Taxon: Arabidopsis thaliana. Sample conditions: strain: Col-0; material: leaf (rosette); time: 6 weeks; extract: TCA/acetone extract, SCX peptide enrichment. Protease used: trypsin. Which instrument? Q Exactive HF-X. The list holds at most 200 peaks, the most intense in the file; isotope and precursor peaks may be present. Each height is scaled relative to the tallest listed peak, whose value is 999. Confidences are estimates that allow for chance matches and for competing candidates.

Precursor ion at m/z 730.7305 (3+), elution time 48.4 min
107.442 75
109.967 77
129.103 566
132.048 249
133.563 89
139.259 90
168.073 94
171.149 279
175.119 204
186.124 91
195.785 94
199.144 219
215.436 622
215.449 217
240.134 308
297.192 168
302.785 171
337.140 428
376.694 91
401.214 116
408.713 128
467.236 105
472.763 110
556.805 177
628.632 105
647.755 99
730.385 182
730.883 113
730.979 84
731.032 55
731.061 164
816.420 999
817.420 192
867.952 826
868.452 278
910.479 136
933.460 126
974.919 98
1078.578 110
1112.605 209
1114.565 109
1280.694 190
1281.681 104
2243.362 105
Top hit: VVEKPVEEPAPAKPASASLDR, probability 90%
Elemental formula: C96H160N26O32 | Theoretical neutral mass: 2189.1692 Da | Error: +0.2 ppm | Explained intensity: 50% | Backbone bonds with an ion: 7 of 20 | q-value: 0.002 | Observed mass: 2189.170 Da | Peptide ends: one end was not made by the enzyme | Order not shown by the fragments: E3-K4, P5-E8, P9-A10, P11-A12, P14-D20
Fragment ions:
171.149 a2
175.119 y1
199.144 b2
240.134 APA internal
297.192 PAK internal
408.713 y8++
472.763 y9++
556.805 y11++
816.420 y8
817.420 y8 iso1
867.952 y17++
868.452 y17++ iso1
910.479 b8
1078.578 b10
1112.605 y11
1280.694 y13